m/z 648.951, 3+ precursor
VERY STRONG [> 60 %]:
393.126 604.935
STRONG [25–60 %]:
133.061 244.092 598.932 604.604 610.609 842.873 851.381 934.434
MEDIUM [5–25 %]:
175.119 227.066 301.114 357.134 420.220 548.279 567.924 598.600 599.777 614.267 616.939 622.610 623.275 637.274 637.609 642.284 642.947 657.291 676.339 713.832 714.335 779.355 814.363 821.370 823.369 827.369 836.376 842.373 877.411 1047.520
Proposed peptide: DQGSMLDLIGGGSQQSASR and a calcium ion in place of two protons (+37.947 Da), position not fixed by the fragments
Certainty: 0.90
Precursor neutral mass: 1943.831 Da
Peak labels: 934.434 y10; 851.381 y17^2; 610.609 y18^3; 842.873 y17-NH3^2; 244.092 b2; 842.373 y17-H2O^2; 420.220 y4; 548.279 y5; 642.947 parent-H2O^3; 657.291 y13^2; 567.924 y17^3; 175.119 y1; 227.066 b2-NH3; 676.339 y6; 779.355 y15^2; 714.335 y14^2 M+1; 1047.520 y11; 713.832 y14^2; 877.411 y9; 814.363 y16-NH3^2; 301.114 b3

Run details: For digestion, trypsin was used. MS/MS acquired on Orbitrap Fusion.